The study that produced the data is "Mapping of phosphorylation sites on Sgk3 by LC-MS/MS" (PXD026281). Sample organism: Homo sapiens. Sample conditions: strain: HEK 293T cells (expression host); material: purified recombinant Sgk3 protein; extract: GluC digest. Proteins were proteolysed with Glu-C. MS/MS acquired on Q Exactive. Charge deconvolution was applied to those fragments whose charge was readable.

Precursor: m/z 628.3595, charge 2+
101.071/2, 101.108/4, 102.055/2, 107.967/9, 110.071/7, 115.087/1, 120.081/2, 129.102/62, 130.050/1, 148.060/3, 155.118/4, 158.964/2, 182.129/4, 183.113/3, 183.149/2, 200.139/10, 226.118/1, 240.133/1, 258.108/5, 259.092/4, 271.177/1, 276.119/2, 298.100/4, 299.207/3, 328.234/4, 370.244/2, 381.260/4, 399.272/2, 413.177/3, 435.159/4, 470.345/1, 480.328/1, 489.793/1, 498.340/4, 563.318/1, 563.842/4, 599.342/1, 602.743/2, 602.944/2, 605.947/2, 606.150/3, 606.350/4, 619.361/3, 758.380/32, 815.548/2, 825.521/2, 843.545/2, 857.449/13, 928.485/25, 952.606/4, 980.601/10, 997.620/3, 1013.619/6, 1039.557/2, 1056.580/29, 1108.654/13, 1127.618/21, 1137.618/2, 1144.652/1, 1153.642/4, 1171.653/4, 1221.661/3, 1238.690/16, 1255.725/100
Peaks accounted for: no assignments
Plausible peptides: unassigned
Observed mass: 1254.704 Da